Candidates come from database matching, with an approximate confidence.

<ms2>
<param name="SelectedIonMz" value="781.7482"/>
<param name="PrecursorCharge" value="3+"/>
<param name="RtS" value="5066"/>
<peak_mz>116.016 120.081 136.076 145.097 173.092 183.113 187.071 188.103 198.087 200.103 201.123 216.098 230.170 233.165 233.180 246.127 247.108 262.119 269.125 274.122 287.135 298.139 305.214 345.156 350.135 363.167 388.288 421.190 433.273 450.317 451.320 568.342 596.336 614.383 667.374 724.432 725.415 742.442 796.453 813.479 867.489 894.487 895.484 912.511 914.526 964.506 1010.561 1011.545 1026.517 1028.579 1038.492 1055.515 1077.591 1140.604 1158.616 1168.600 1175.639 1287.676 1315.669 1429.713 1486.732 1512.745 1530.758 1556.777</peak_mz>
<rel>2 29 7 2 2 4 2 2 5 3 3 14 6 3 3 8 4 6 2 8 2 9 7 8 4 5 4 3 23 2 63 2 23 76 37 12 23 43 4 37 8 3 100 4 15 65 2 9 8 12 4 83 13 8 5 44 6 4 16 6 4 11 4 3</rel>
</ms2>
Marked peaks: 895.484 b5+, 1055.515 b6+, 614.383 y2+, 451.320 y1+, 1168.600 b7+, 742.442 y3+, 667.374 b3+, 813.479 y4+, 120.081 imm(F), 433.273 b1+, 725.415 y3-NH3+, 596.336 b2+, 1315.669 b8+, 914.526 y5+, 216.098 int. NT, 1028.579 y6+, 724.432 y3-H2O+, 1512.745 b10-H2O+, 1011.545 y6-NH3+, 867.489 a5+, 1140.604 a7+, 274.122 int. IC(+57.02), 246.127 int. IC(+57.02)-CO, 345.156 int. FNT-H2O, 136.076 imm(Y), 305.214 whole tag, 1429.713 b9+, 262.119 int. FN, 1175.639 y7+, 363.167 int. FNT, 198.087 int. NT-H2O, 1158.616 y7-NH3+, 1287.676 a8+, 1530.758 b10+, 796.453 y4-NH3+, 1038.492 b6-NH3+, 350.135 int. YAD, 200.103 int. AQ, 421.190 int. C(+57.02)LF, 1010.561 y6-H2O+, 145.097 int. TA-CO, 269.125 int. NTA-H2O, 173.092 int. TA, 188.103 int. NT-CO, 568.342 a2+, 187.071 int. AD, 287.135 int. NTA
Match: (+304.21)-QYADIC(+57.02)LFNTAQYK(+304.21)
Certainty: 0.99
Error: +0.1 ppm
Bond coverage: 12 of 13
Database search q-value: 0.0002
Protein match: Beta-arrestin-1 (Arrb1, P29066)
Protein positions: 237-250
Precursor neutral mass: 2342.223 Da
Residues the ladder does not order: D4-I5

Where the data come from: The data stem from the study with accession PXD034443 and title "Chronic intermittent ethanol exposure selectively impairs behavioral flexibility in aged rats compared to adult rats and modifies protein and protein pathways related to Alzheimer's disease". This sample is of Rattus norvegicus origin. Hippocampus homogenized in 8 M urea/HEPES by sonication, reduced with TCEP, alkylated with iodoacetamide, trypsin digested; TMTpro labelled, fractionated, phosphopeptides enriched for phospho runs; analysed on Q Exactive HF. Experimental condition: material: hippocampus; time: young adult (8 weeks old at start); tmt mix: ethanol gavage and water gavage rats; fraction: 10. The digesting enzyme was trypsin. Recorded on Q Exactive HF.